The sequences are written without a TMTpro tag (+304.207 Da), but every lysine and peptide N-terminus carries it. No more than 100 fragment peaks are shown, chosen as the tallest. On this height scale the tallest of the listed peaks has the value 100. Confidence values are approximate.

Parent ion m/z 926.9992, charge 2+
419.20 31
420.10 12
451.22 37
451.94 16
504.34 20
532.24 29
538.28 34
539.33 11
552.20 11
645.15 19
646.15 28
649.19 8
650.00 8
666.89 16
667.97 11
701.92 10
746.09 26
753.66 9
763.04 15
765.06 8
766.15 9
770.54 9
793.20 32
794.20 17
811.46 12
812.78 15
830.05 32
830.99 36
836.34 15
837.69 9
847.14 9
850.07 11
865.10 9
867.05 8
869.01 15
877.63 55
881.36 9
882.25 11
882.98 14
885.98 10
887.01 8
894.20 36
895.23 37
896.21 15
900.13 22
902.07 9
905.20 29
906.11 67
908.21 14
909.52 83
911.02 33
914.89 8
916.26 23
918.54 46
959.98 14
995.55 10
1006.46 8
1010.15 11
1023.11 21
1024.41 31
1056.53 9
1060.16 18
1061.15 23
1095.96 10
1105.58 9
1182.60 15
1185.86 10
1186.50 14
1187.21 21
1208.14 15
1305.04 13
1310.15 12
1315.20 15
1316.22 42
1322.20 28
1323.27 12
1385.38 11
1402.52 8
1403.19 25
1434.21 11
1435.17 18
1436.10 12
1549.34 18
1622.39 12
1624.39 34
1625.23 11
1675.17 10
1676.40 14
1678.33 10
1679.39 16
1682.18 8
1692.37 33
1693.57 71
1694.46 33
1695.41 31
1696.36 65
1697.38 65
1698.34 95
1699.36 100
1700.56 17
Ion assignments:
m/z 451.22: y1
m/z 538.28: y2
m/z 830.05: y4
m/z 419.20: b1
m/z 532.24: b2
m/z 646.15: b3
m/z 793.20: b4
m/z 894.20: b5
m/z 1186.50: b7
m/z 1402.52: b9
m/z 649.19: y3-H2O
m/z 1006.46: b6-NH3
m/z 504.34: a2
m/z 420.10: b1+i
m/z 539.33: y2+i
m/z 794.20: b4+i
Rank 1: NLNFTEYESK
Conf.: 99%
Could also be: -
PTMs: only the fixed ones | Chemical formula: C71[13C]14H131N15[15N]4O26 | Matched intensity: 16% | Bonds covered: 9 of 9 | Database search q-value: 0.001 | Precursor neutral mass: 1851.984 Da | Residues whose order the peaks leave open: none

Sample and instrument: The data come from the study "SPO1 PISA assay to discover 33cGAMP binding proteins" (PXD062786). The origin of the sample is Bacillus phage SPO1. Recorded for this sample: material: phage-infected cell lysate; extract: soluble protein after heat treatment (PISA); multiplexed conditions: buffer control, 3′3′-cGAMP 200 µM, 3′3′-cGG 200 µM; heat gradient 48–58 °C. The protease used was trypsin. Tandem mass spectra were obtained on Orbitrap Eclipse by means of CID fragmentation. MS2 resolution: low (0.5 m/z tolerance).